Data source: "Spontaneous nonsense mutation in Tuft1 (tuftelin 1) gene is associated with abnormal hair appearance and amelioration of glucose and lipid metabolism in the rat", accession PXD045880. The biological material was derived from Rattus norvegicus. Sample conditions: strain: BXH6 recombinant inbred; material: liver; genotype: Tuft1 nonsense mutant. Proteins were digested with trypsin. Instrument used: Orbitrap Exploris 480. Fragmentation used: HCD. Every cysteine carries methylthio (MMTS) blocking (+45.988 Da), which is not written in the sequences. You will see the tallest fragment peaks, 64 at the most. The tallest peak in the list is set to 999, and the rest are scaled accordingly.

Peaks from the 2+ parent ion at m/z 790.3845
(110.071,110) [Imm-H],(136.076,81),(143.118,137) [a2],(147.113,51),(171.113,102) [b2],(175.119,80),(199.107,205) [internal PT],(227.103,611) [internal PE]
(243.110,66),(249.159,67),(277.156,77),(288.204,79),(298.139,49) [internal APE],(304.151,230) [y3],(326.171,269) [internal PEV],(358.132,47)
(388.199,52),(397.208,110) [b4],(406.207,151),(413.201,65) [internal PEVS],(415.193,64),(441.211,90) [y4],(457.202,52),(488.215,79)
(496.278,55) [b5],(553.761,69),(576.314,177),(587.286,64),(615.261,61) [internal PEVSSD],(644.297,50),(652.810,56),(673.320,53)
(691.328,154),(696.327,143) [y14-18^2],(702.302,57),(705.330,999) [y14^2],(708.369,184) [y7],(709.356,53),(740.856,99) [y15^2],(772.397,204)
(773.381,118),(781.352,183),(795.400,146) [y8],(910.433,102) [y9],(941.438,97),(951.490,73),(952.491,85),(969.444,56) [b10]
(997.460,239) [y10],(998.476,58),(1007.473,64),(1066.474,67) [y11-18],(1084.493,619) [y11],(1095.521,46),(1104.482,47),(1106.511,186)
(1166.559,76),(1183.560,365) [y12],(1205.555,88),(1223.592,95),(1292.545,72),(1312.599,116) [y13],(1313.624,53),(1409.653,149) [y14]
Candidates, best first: {"VAPEVSSDSPGLHPTS": 0.99}
Mods: none
Precursor mass error: +1.2 ppm
Share of listed intensity explained: 63%
Cleavages seen: 12 of 15
Protein match: Mitochondrial tRNA-specific 2-thiouridylase 1 (Trmu, B1WC37)
Residues: 426-441
Species: Rattus norvegicus
Measured neutral mass: 1578.754 Da
Order not fixed by the main ion series: G11-L12, P14-S16